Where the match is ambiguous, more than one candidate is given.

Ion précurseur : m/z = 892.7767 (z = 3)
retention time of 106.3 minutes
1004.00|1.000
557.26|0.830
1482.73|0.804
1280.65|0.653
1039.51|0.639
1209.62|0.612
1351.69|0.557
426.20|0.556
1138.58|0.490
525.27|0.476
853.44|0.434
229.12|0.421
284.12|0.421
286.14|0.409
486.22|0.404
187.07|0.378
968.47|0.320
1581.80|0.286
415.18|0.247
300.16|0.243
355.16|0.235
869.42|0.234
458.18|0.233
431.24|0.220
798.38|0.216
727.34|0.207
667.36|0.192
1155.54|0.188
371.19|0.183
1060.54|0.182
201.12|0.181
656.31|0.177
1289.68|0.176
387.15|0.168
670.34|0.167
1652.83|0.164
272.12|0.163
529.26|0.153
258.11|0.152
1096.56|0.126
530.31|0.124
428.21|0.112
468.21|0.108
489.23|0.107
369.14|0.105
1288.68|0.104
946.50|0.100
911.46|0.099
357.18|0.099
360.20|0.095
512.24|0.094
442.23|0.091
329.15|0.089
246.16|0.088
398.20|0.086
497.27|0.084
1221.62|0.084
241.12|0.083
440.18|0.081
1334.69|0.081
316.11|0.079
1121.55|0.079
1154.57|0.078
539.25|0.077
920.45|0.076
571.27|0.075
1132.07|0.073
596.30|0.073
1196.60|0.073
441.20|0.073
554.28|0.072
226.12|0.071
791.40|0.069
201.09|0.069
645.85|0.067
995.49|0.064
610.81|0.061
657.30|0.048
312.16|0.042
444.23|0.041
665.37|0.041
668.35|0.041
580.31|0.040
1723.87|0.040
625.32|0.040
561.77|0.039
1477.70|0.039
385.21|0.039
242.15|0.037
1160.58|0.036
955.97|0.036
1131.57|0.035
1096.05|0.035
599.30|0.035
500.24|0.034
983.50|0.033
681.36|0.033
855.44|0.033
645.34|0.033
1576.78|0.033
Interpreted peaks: 1004.00 (y(20)^2), 557.26 (b(6)), 1482.73 (y(14)), 1280.65 (y(12)), 1039.51 (y(9)), 1209.62 (y(11)), 1351.69 (y(13)), 426.20 (internal-PADAA), 1138.58 (y(10)), 525.27 (internal-PADAAV), 853.44 (y(7)), 229.12 (internal-VE), 284.12 (internal-PAD), 286.14 (b(3)), 486.22 (b(5)), 187.07 (b(2)), 968.47 (y(8)), 1581.80 (y(15)), 415.18 (b(4)), 300.16 (internal-AVE), 355.16 (internal-PADA), 431.24 (y(4)), 667.36 (y(6)), 371.19 (internal-AVEA), 1060.54 (y(21)^2), 201.12 (internal-VE-CO), 670.34 (b(7)), 1652.83 (y(16)), 272.12 (internal-EAA), 529.26 (a(6)), 258.11 (internal-ADA), 530.31 (y(5)), 468.21 (b(5)-H2O), 357.18 (internal-DAAV), 360.20 (y(3)), 329.15 (internal-ADAA), 246.16 (y(2)), 1121.55 (y(10)-NH3), 539.25 (b(6)-H2O), 1132.07 (y(23)^2+i), 596.30 (y(11)-H2O^2), 791.40 (y(15)^2), 201.09 (internal-EA), 995.49 (y(20)-NH3^2), 1723.87 (y(17)), 385.21 (internal-EAAL), 242.15 (internal-AAV), 1131.57 (y(23)^2), 1096.05 (y(22)^2)
Ranked matches: {"DAVEAALPADAAVMAAAVADWHVANAR": 0.99}
Modifications: none | Chemical formula: C116H182N34O37S | Monoisotopic mass: 2675.3126 Da | Mass error: -1.6 ppm | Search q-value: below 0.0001 | Source protein: Coenzyme A biosynthesis bifunctional protein CoaBC (coaBC, A1B934) | Protein positions: 284-310 | Taxon: Paracoccus denitrificans | Neutral mass: 2675.308 Da | Residues the ladder does not order: D1-A2, P8-D10, A26-R27

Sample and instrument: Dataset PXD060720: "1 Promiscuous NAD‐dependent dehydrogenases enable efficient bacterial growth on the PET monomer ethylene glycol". Sample species: Paracoccus denitrificans SD1. The proteins were cleaved with trypsin. The peptide ions were fragmented by HCD; the mass spectrometer was Orbitrap Exploris 480.